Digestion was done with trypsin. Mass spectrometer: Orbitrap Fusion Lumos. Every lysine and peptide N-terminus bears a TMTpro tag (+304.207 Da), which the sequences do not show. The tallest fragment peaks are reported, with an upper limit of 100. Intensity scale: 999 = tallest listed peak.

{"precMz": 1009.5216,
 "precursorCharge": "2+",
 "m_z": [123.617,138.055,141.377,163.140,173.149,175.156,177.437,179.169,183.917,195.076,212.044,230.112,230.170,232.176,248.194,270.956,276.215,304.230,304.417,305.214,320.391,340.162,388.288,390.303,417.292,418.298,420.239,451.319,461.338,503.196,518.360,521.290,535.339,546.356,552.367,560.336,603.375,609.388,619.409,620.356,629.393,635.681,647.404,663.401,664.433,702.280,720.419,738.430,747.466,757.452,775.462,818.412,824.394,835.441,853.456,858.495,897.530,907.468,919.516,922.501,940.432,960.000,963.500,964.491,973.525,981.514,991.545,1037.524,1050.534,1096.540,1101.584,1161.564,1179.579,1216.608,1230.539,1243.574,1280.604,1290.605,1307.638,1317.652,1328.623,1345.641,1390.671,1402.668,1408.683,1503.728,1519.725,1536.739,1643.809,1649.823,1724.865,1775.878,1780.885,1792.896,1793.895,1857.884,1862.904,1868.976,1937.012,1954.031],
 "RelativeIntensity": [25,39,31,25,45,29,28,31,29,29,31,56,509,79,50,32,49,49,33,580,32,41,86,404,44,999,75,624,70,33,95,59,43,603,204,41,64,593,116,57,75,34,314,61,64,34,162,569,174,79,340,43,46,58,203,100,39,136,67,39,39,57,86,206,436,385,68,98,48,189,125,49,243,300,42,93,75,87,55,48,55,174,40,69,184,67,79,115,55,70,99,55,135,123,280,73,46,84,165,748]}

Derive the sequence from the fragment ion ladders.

The precursor has m/z 1009.5216 and charge 2+, which gives a neutral mass of 2017.029 Da.

y series, read from the C-terminus, beginning at water plus a proton (19.018):
y1 451.319: +432.301 = K(+304.21)
y2 552.367: +101.048 = T
y3 609.388: +57.021 = G
y4 738.430: +129.042 = E
y5 853.456: +115.026 = D
y6 981.514: +128.058 = Q
y7 1096.540: +115.026 = D
y8 1243.574: +147.034 = M(+15.99)
From the last y ion to the whole peptide (MH+): 774.46 = a stretch that the mass alone does not identify

For the b series, read from the N-terminus and start from a proton (1.007):
b1 418.298: +417.291 = L/I with the terminal +304.21
b2 546.356: +128.058 = Q
b3 647.404: +101.048 = T
b4 775.462: +128.058 = Q
b5 922.501: +147.039 = M(+15.99)
b6 1037.524: +115.023 = D
b8 1280.604: +243.080 = possibly D + Q, or E + N (order not shown)

LQTQM[Oxidation]DQDEGTK matches; calculated mass 2017.028 Da. Note that the steps do not separate L from I.

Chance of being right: 0.99
Peak labels: int. QT (230.11) | intact tag (305.21) | a1 (390.30) | b1 (418.30) | y1 (451.32) | a2 (518.36) | y2-NH3 (535.34) | b2 (546.36) | y2 (552.37) | y3 (609.39) | a3 (619.41) | b3-H2O (629.39) | b3 (647.40) | y4-H2O (720.42) | y4 (738.43) | a4 (747.47) | b4-H2O (757.45) | b4 (775.46) | y5-H2O (835.44) | y5 (853.46) | b5-CH4SO (858.50) | b5 (922.50) | y6-H2O (963.50) | y6-NH3 (964.49) | b6-CH4SO (973.53) | y6 (981.51) | b6 (1037.52) | y7 (1096.54) | b7-CH4SO (1101.58) | y8-CH4SO (1179.58) | b8-CH4SO (1216.61) | y8 (1243.57) | b8 (1280.60) | y9-CH4SO (1307.64) | b10-CH4SO (1402.67) | y10-CH4SO (1408.68) | b11-CH4SO (1503.73) | y11-CH4SO (1536.74)